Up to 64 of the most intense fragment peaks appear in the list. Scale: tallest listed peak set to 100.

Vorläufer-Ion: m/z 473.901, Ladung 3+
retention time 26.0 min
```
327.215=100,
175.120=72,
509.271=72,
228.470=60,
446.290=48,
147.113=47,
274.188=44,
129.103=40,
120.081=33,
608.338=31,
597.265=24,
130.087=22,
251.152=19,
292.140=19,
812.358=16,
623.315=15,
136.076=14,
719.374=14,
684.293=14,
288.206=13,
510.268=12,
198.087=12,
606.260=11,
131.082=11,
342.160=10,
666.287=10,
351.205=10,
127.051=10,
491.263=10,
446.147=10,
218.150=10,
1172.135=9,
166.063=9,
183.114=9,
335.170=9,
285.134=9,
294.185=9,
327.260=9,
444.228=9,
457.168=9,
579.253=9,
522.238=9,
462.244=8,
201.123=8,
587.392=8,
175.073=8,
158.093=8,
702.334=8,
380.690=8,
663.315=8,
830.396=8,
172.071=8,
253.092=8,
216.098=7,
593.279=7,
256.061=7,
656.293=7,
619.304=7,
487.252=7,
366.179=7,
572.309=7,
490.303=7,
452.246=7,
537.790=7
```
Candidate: LHDSSGSQVGTGFK - 99%
Modifications: none; Molecular formula: C60H94N18O22; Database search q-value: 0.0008; Organism: Homo sapiens; Precursor neutral mass: 1418.681 Da; Stretches of unproven order: L1-H2, S4-G6
Peaks accounted for:
509.271  y5
147.113  y1
129.103  y1-H2O
120.081  imm F
608.338  y6
597.265  b6
130.087  y1-NH3
251.152  b2
812.358  b8
719.374  y7-NH3
684.293  b7
198.087  internal-GTG-H2O
666.287  b7-H2O
351.205  y3
491.263  y5-H2O
294.185  y2
579.253  b6-H2O
522.238  b5-H2O
216.098  internal-GTG
366.179  b3
452.246  y4

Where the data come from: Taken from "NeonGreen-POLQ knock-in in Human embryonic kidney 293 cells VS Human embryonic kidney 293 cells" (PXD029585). Species: Homo sapiens. The protein sample was treated with trypsin for digestion. Instrument: Orbitrap Exploris 480 (fragmentation by HCD).